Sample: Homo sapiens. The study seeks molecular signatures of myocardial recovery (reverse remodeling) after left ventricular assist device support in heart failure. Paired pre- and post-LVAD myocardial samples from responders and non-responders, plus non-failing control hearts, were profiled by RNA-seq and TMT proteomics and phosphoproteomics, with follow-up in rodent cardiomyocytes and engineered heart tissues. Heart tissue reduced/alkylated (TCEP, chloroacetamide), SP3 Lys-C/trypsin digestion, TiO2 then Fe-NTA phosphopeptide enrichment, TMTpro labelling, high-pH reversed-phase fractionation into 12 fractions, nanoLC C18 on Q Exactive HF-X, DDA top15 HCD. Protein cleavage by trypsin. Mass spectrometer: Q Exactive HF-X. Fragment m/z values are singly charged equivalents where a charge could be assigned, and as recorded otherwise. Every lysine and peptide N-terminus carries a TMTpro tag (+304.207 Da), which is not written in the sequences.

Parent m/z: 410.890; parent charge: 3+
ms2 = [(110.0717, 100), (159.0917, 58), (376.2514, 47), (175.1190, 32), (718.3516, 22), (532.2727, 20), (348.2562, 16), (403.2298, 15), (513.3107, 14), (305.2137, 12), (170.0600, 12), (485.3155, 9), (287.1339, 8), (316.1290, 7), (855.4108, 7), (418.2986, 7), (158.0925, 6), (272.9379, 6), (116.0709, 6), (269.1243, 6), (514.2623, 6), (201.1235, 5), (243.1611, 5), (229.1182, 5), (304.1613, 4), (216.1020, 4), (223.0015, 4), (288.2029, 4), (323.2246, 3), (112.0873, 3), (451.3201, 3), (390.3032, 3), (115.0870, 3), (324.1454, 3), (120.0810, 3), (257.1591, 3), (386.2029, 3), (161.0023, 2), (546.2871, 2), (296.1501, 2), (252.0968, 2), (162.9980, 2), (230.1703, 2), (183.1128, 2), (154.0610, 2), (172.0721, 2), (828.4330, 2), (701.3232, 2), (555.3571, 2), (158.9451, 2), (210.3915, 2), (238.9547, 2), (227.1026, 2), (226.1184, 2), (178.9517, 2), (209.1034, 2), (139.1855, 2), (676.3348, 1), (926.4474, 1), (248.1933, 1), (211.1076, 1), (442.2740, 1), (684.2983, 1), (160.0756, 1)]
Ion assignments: 175.12 = y1+ +R, 304.16 = y2+ +E, 403.23 = y3+ +V, 532.27 = y4+ +E, 718.35 = y5+ +W, 855.41 = y6+ +H, 376.25 = b1+ +A, 513.31 = b2+ +H, 257.16 = b2++, 828.43 = b4+ +WE, 158.09 = y1-NH3+, 287.13 = y2-NH3+, 386.20 = y3-NH3+, 514.26 = y4-H2O+, 701.32 = y5-NH3+, 348.26 = a1+, 485.32 = a2+, 201.12 = EV-CO internal, 211.11 = EV-H2O internal, 229.12 = EV internal, 296.15 = HW-CO internal, 316.13 = WE internal, 324.15 = HW internal, 110.07 = imm H, 112.09 = imm R-NH3, 159.09 = imm W, 305.21 = tag ion
Match: AHWEVER
How sure: confident, 99%
Modifications: only the fixed ones; Molecular formula: C49[13C]7H84N14[15N]2O15; Theoretical neutral mass: 1229.6478 Da; Bonds covered: 6 of 6; Species: Homo sapiens